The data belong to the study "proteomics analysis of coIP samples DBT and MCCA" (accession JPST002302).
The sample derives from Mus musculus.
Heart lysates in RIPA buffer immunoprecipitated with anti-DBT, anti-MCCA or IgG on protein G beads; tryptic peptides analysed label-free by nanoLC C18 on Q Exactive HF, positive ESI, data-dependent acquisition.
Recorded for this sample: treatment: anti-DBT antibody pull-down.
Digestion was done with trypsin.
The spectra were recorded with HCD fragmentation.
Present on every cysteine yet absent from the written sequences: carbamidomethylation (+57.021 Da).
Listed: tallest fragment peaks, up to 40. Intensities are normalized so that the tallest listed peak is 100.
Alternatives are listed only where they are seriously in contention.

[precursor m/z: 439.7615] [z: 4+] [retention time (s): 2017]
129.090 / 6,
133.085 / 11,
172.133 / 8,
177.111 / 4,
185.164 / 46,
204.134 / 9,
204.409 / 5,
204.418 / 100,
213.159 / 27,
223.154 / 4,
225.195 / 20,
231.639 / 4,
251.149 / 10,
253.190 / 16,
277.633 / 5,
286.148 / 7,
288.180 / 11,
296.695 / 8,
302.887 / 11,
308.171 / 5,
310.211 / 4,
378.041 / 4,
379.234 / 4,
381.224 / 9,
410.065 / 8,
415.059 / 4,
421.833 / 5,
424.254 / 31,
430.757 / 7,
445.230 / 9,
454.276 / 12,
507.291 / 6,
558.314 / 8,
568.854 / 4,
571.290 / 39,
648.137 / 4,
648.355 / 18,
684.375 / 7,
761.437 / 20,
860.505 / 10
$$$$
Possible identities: {"[Delta:H(2)C(2)]-LLGNM[Oxidation]IVIVLGHHLGK": 0.85, "none of these": 0.15}
Mods: an acetaldehyde adduct on the N-terminus and oxidation on M5
Theoretical neutral mass: 1755.0229 Da
Bond coverage: 10 of 15
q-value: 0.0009
Fragment matches: 204.134 (y2); 454.276 (y4); 648.355 (y6); 761.437 (y7); 381.224 (y7++); 860.505 (y8); 430.757 (y8++); 253.190 (b2); 310.211 (b3); 424.254 (b4); 571.290 (b5); 684.375 (b6); 507.291 (b5-CH4SO); 225.195 (a2); 308.171 (int LGH); 445.230 (int LGHH)